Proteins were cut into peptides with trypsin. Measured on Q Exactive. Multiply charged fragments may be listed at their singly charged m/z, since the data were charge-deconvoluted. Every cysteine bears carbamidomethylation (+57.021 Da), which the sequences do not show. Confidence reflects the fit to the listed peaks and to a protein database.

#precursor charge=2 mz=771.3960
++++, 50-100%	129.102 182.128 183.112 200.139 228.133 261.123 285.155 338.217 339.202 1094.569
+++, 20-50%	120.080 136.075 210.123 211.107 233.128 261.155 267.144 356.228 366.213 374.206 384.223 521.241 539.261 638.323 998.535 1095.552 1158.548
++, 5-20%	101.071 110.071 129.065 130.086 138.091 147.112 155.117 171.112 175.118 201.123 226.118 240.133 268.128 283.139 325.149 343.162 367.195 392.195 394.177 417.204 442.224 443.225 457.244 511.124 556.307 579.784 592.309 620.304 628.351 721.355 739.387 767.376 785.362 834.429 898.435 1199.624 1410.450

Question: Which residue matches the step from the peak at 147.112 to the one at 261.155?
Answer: gap=114.043; residue=asparagine (N); residue mass=114.043

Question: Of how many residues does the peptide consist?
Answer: Residue count: 13.

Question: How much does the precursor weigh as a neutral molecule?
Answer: The expression (m/z − 1.00728) × 2 evaluates to 1540.777 Da.

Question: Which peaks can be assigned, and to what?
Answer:
y1 +K	147.112
y2 +N	261.155
y3 +M	392.195
y4 +F	539.261
y5 +V	638.323
y6 +M[Oxidation]	785.362
y7 +I	898.435
y9 +PY	1158.548
y9++	579.784
b2 +QV	228.133
b3 +G	285.155
b4 +V	384.223
y1-H2O	129.102
y1-NH3	130.086
y9-CH4SO	1094.569
b2-H2O	210.123
b2-NH3	211.107
b3-H2O	267.144
b3-NH3	268.128
b4-H2O	366.213
b4-NH3	367.195
a1	101.071
a2	200.139
a4	356.228
internal PY-CO	233.128
internal PY	261.123
internal PYI	374.206
internal M[Oxidation]VF	394.177
internal PYIM[Oxidation]	521.241
internal PYIM[Oxidation]V	620.304
internal PYIM[Oxidation]VF	767.376
Imm-F	120.080
Imm-Y	136.075

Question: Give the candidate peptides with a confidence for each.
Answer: QVGVPYIM[Oxidation]VFMNK
How sure: 99%

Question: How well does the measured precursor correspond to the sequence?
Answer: The mass error is -0.5 ppm, as the calculated m/z is 771.3964.